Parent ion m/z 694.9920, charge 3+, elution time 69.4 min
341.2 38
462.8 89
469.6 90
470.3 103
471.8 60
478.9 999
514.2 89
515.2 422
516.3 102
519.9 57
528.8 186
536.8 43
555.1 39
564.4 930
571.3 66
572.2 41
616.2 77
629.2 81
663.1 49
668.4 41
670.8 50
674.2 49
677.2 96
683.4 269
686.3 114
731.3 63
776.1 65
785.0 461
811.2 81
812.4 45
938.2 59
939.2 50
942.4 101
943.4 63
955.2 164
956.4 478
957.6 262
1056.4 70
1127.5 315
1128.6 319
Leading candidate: (+229.16)-SYEDSMNAPQDTPSGVR - very likely, 90%
Molecular formula: C83[13C]4H136N23[15N]O33S; Monoisotopic mass: 2081.9527 Da; Cleavages seen: 8 of 16; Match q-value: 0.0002; Taxon: Paratrimastix pyriformis; Precursor neutral mass: 2081.954 Da
Peak annotations: 469.6 (y9-H2O(2+)), 478.9 (y9(2+)), 514.2 (y10(2+)), 515.2 (y5), 516.3 (y5 iso1), 528.8 (b7(2+)), 555.1 (b8-H2O(2+)), 564.4 (b8(2+)), 571.3 (y11(2+)), 616.2 (y6), 677.2 (b10(2+)), 731.3 (y7), 785.0 (b12(2+)), 811.2 (b5), 812.4 (b5 iso1), 942.4 (b6), 943.4 (b6 iso1), 955.2 (b16(2+)), 956.4 (y9), 1056.4 (b7), 1127.5 (b8)

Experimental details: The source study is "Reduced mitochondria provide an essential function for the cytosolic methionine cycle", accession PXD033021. This sample is of Paratrimastix pyriformis origin. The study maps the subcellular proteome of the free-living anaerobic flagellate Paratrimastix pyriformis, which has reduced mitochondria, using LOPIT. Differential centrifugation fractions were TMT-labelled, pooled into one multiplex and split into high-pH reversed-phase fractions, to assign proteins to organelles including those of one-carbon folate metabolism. Sample details: material: cells; tmt channels: differential centrifugation subcellular fractions (LOPIT). The proteins underwent trypsin digestion. Instrument: Orbitrap Fusion; fragmentation: CID. Expect fragment mass errors of up to 0.5 m/z.